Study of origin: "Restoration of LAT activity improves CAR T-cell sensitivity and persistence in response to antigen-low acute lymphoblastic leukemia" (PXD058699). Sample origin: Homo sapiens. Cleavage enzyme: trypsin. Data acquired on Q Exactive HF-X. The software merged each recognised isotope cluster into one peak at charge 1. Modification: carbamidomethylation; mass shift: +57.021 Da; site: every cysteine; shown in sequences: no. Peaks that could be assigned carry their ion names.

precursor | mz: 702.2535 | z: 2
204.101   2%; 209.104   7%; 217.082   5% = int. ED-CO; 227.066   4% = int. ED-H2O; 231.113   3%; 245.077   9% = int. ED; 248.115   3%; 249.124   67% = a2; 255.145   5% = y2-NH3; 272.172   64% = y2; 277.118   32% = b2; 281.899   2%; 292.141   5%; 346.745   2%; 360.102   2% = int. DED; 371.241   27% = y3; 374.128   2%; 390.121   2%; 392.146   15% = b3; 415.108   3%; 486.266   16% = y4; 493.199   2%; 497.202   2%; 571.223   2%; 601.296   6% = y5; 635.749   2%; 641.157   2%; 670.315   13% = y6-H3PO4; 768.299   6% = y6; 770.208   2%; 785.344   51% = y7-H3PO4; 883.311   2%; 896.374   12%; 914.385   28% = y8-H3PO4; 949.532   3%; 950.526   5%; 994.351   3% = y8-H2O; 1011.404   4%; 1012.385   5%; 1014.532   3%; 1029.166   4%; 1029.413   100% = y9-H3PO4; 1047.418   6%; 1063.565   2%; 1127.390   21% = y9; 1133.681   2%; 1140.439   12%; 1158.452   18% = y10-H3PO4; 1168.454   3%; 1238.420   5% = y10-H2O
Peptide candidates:
* FEDEDS(ph)DDVPR: near certain, 99%
Chemical formula: C54H79N14O28P | Share of listed intensity explained: 83% | Bonds covered: 7 of 10 | Protein match: RNA-binding protein 25 (RBM25, P49756) | Location: 698-708 | Organism: Homo sapiens | Residues the ladder does not order: F1-E2, E4-D5, P10-R11